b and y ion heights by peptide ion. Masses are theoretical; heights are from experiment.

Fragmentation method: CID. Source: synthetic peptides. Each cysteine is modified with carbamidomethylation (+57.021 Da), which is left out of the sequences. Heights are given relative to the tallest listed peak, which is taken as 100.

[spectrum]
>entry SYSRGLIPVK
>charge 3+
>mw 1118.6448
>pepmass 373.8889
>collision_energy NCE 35
M/Z       int       assignment
123.594   1         y2^2
147.113   8         y1
172.121   15        y3^2
228.663   4         y4^2
246.181   2         y2
247.622   3         b4^2
251.103   51        b2
276.132   1         b5^2
285.205   1         y5^2
313.715   1         y6^2
332.674   9         b6^2
338.135   1         b3
343.234   100       y3
391.766   3         y7^2
435.282   10        y8^2
437.743   5         b8^2
456.318   15        y4
487.277   3         b9^2
494.236   2         b4
516.814   27        y9^2
551.257   1         b5
569.402   1         y5
626.424   2         y6
664.341   17        b6
777.425   6         b7
874.478   1         b8

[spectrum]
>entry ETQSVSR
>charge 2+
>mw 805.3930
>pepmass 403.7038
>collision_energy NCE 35
M/Z       int       assignment
175.119   7         y1
224.629   1         y4^2
231.098   3         b2
262.151   100       y2
288.659   9         y5^2
339.182   2         y6^2
359.156   2         b3
361.219   18        y3
446.188   1         b4
448.251   35        y4
545.257   2         b5
576.310   8         y5
632.289   1         b6
677.358   1         y6

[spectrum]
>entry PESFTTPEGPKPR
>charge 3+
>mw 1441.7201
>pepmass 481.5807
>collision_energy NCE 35
M/Z       int       assignment
175.119   1         y1
227.103   13        b2
249.163   1         y4^2
272.172   2         y2
277.674   15        y5^2
314.135   3         b3
342.195   1         y6^2
390.722   15        y7^2
400.267   4         y3
441.246   6         y8^2
461.203   6         b4
491.769   4         y9^2
497.319   2         y4
554.341   4         y5
562.251   1         b5
565.304   6         y10^2
586.285   1         b11^2
608.820   100       y11^2
634.812   1         b12^2
663.298   2         b6
673.341   21        y12^2
683.383   1         y6
760.351   1         b7
780.436   6         y7
881.484   1         y8
889.394   1         b8
946.415   1         b9
982.532   1         y9
1129.600  1         y10
1171.563  1         b11

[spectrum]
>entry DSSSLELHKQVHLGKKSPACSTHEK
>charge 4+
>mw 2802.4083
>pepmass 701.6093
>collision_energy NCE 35
M/Z       int       assignment
201.103   1         y5^3
203.066   2         b2
207.111   1         y3^2
254.446   4         y6^3
276.155   5         y2
278.125   1         y7^3
290.098   2         b3
301.151   1         y5^2
310.476   1         y8^3
333.170   1         b9^3
339.487   1         y9^3
375.856   1         b10^3
377.130   1         b4
381.166   2         y6^2
382.185   1         y10^3
408.879   1         b11^3
413.214   2         y3
424.884   1         y11^3
435.204   1         b8^2
454.565   3         b12^3
465.211   19        y8^2
481.586   4         y13^3
490.214   2         b5
492.260   1         b13^3
508.727   10        y9^2
514.262   4         y4
527.272   19        y14^3
560.295   5         y15^3
563.280   7         b10^2
572.774   4         y10^2
596.664   30        b16^3
601.294   16        y5
612.815   11        b11^2
619.257   8         b6
625.674   10        b17^3
636.822   8         y11^2
645.679   16        y17^3
665.333   60        y12^2
681.344   43        b12^2
681.704   43        b19^3
691.365   34        y18^3
721.875   25        y13^2
729.060   41        y19^3
735.048   9         b20^3
737.886   31        b13^2
761.325   22        y6
764.058   7         b21^3
766.397   42        b14^2
772.074   77        y20^3
790.404   49        y14^2
830.444   19        b15^2
838.780   100       y22^3
839.938   14        y15^2
843.427   45        b23^3
869.400   15        b8
886.442   93        b24^3
894.492   25        b16^2
903.968   13        y16^2
929.415   32        y8
938.008   5         b17^2
968.015   16        y17^2
986.534   2         b18^2
997.495   9         b9
1016.447  19        y9
1022.053  2         b19^2
1036.545  6         y18^2
1125.553  2         b10
1144.542  4         y10
1145.584  4         b21^2
1224.622  6         b11
1257.666  1         y22^2
1264.637  1         b23^2
1272.636  2         y11
1329.658  2         y12
1361.681  1         b12
1474.765  1         b13

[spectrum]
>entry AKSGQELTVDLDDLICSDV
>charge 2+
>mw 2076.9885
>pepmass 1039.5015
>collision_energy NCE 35
M/Z       int       assignment
320.145   1         y3
344.193   4         b4
472.251   2         b5
480.176   35        y4
515.264   3         b10^2
571.806   1         b11^2
593.260   16        y5
601.294   10        b6
629.320   2         b12^2
706.344   10        y6
714.378   19        b7
743.375   8         b14^2
799.917   14        b15^2
815.426   20        b8
821.371   9         y7
879.933   18        b16^2
914.494   100       b9
923.449   15        b17^2
936.398   29        y8
980.962   60        b18^2
1003.983  18        y18^2
1049.482  2         y9
1142.605  22        b11
1164.509  38        y10
1257.632  18        b12
1263.577  18        y11
1364.625  17        y12
1372.659  14        b13
1477.709  6         y13
1485.743  32        b14
1598.827  92        b15
1734.810  1         y15
1791.832  3         y16
1878.864  4         y17
1960.917  1         b18

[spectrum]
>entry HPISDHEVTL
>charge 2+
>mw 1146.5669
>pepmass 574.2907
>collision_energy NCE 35
M/Z       int       assignment
233.150   20        y2
235.119   15        b2
332.218   2         y3
344.164   6         b6^2
348.203   1         b3
357.177   1         y6^2
408.685   58        b7^2
435.235   7         b4
458.220   100       b8^2
461.261   5         y4
505.761   38        y9^2
508.743   94        b9^2
550.262   4         b5
598.320   2         y5
687.321   7         b6
713.346   1         y6
800.378   4         y7
816.363   12        b7
913.463   14        y8
915.432   24        b8
1010.515  12        y9
1016.480  2         b9